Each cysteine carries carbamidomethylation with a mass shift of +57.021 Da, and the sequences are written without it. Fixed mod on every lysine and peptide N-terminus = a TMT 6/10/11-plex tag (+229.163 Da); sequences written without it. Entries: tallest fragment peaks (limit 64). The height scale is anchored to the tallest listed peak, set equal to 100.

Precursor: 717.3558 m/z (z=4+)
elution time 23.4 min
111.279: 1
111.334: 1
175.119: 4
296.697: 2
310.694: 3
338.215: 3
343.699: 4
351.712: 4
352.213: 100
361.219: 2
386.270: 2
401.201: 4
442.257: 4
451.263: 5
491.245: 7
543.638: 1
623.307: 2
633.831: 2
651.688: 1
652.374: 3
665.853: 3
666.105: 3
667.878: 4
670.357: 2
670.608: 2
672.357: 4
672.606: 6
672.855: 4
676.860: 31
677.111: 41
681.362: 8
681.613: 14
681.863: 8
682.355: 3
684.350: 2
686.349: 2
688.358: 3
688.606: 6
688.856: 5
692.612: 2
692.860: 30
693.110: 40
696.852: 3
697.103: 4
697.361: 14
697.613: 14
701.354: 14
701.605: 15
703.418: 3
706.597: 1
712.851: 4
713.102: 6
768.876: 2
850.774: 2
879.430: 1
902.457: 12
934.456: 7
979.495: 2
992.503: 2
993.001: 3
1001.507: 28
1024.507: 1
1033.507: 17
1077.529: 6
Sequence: RPHT[+79.9663]PTPGIYM[+15.9949]GRPTYGGGPSVSR
Confidence: fairly confident
Modified residues: phosphorylation on T4 and oxidation on M11
Formula: C119[13C]4H194N36[15N]O38PS
Precursor mass error: -0.3 ppm
Bond coverage: 9 of 23
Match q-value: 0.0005
Source protein: Transformer-2 protein homolog alpha (tra2b, A0A8M2BEY8)
Taxon: Danio rerio
Neutral mass: 2865.394 Da
Fragment matches:
111.279: 1 unknown
111.334: 1 unknown
175.119: 4 y1
296.697: 2 unknown
310.694: 3 b3^2
338.215: 3 unknown
343.699: 4 unknown
351.712: 4 unknown
352.213: 100 b4-98^2
361.219: 2 y3
386.270: 2 b1
401.201: 4 b4^2
442.257: 4 unknown
451.263: 5 b6-98^2
491.245: 7 b6-18^2
543.638: 1 unknown
623.307: 2 y18^3
633.831: 2 b9^2
651.688: 1 unknown
652.374: 3 unknown
665.853: 3 unknown
666.105: 3 unknown
667.878: 4 unknown
670.357: 2 unknown
670.608: 2 unknown
672.357: 4 unknown
672.606: 6 unknown
672.855: 4 unknown
676.860: 31 unknown
677.111: 41 unknown
681.362: 8 unknown
681.613: 14 unknown
681.863: 8 unknown
682.355: 3 unknown
684.350: 2 unknown
686.349: 2 unknown
688.358: 3 unknown
688.606: 6 unknown
688.856: 5 unknown
692.612: 2 unknown
692.860: 30 prec-98^4
693.110: 40 prec-98^4 isotope
696.852: 3 unknown
697.103: 4 unknown
697.361: 14 unknown
697.613: 14 unknown
701.354: 14 prec-64^4
701.605: 15 prec-64^4 isotope
703.418: 3 b4-98
706.597: 1 unknown
712.851: 4 prec-18^4
713.102: 6 prec-17^4
768.876: 2 unknown
850.774: 2 unknown
879.430: 1 y9
902.457: 12 y18-64^2
934.456: 7 y18^2
979.495: 2 unknown
992.503: 2 unknown
993.001: 3 unknown
1001.507: 28 y20-64^2
1024.507: 1 y20-18^2
1033.507: 17 y20^2
1077.529: 6 y11

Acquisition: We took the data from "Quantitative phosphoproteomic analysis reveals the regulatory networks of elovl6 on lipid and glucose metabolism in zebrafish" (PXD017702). The sample analysed here came from Danio rerio. The peptides come from proteins digested with trypsin. The instrument in this experiment was Q Exactive Plus; ions were fragmented by HCD.